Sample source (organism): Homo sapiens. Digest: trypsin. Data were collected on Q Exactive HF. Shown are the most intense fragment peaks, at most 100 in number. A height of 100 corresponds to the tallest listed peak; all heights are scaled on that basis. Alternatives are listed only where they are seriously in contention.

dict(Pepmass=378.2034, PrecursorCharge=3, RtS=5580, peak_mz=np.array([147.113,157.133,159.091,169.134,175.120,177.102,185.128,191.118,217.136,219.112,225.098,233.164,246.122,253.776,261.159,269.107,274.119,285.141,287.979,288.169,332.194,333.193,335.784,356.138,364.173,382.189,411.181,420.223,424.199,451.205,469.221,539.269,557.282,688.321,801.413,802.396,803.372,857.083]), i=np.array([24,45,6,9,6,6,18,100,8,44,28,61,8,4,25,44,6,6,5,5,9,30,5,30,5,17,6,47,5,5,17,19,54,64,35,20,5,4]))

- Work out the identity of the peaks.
  147.113  y1
157.133  a2
159.091  Imm-W
185.128  b2
191.118  int(AF-CO)
219.112  int(AF)
225.098  int(HS)
233.164  int(FL-CO)
246.122  int(SW-CO)
261.159  int(FL)
269.107  int(MH)
274.119  int(SW)
332.194  b3
333.193  y2
356.138  int(MHS)
382.189  int(LMH)
420.223  y3
469.221  int(LMHS)
539.269  y4-H2O
557.282  y4
688.321  y5
801.413  y6

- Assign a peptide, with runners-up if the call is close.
  LAFLMHSWK (confidence 99%)

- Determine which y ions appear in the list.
  y1, y2, y3, y4, y5 and y6.